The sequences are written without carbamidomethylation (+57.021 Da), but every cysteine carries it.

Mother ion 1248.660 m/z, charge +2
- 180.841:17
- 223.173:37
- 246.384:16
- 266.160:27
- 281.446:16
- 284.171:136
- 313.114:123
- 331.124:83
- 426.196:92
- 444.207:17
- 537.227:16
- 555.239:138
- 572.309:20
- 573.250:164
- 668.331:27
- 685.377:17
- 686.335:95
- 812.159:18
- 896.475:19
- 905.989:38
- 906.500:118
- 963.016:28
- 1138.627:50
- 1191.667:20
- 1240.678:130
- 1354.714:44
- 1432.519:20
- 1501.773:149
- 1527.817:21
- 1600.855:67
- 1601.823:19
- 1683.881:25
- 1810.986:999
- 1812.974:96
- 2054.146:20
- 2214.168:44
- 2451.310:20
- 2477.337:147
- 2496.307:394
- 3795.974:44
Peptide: DAGSIELPIVFDTPYRPEVIHK (probable)
Mods: none
Formula: C115H178N28O34
Intensity explained: 75%
Cleavages seen: 9 of 21
Organism: Nitrososphaera viennensis
Precursor neutral mass: 2495.305 Da
Stretches of unproven order: D1-S4, P8-I9, D12-T13, P14-I20, H21-K22
What each peak is:
  266.160 y2-H2O
  284.171 y2
  313.114 b4-H2O
  331.124 b4
  426.196 b5-H2O
  444.207 b5
  555.239 b6-H2O
  572.309 internal PIVFD
  573.250 b6
  668.331 b7-H2O
  686.335 b7
  896.475 b9
  905.989 y15 2+
  1138.627 y9
  1354.714 y11
  1501.773 y12
  1600.855 y13
  1810.986 y15
  2496.307 p

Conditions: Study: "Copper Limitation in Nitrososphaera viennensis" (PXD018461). The sample derives from Nitrososphaera viennensis EN76. Sample conditions: strain: EN76; material: cells; treatment: copper limitation (TETA chelator); time: 13 days; extract: TRIzol protein extract. The enzyme used for digestion was trypsin. Acquired on Q Exactive Plus. Fragment peaks have been charge-reduced to 1+ wherever their charge could be determined.